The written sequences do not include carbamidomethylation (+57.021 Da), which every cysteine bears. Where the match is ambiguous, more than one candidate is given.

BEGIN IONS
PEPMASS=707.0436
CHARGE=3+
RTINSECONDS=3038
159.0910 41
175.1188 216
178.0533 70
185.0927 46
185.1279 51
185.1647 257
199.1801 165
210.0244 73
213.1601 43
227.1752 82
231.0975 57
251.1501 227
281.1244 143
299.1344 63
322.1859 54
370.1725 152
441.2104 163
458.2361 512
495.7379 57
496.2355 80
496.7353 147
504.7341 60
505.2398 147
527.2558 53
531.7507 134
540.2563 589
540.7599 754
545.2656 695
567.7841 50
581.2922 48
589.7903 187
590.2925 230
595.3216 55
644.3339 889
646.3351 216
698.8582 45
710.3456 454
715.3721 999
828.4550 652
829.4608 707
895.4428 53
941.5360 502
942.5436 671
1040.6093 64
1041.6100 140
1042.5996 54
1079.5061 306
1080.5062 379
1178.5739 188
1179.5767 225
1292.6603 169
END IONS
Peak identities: 715.3721 is y(7), 644.3339 is y(6), 540.7599 is b(11) 2+ iso1, 545.2656 is y(5), 828.4550 is y(8), 540.2563 is b(11) 2+, 458.2361 is y(4), 941.5360 is y(9), 710.3456 is b(7), 1080.5062 is b(11) iso1, 1079.5061 is b(11), 185.1647 is VL-CO internal, 590.2925 is b(12) 2+ iso1, 251.1501 is b(2), 1179.5767 is b(12) iso1, 175.1188 is y(1), 646.3351 is b(13) 2+, 1178.5739 is b(12), 589.7903 is b(12) 2+, 199.1801 is LI-CO internal, 441.2104 is y(4)-NH3, 370.1725 is PSNA internal, 281.1244 is PSN-H2O internal, 531.7507 is b(11)-NH3 2+, 227.1752 is LI internal, 1040.6093 is y(10), 299.1344 is PSN internal, 504.7341 is b(10) 2+, 495.7379 is b(10)-H2O 2+, 595.3216 is b(6), 322.1859 is b(3), 527.2558 is y(5)-H2O, 185.1279 is IA internal, 185.0927 is PS internal, 213.1601 is VL internal
Match: LHATTADPSNAVLIAVSPGER
Match confidence: secure, 99%
Close rivals: none in contention
Modified residues: none
Molecular formula: C91H151N27O31
Calculated mass: 2118.1069 Da
Bond coverage: 13 of 20
From protein: DUF5130 domain-containing protein (RAM_34985, A0A9R0P3B1)
Protein positions: 83-103
Measured neutral mass: 2118.109 Da
Residues the ladder does not order: L1-H2, T4-A6, P8-N10, P18-E20

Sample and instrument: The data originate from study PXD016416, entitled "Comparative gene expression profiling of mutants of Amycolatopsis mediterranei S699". Origin (species): Amycolatopsis mediterranei S699. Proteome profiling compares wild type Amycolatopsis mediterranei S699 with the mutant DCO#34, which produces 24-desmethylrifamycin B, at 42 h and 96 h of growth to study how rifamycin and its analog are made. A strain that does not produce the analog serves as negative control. The sample: material: cells. Protease for the digest: trypsin. MS used: Q Exactive.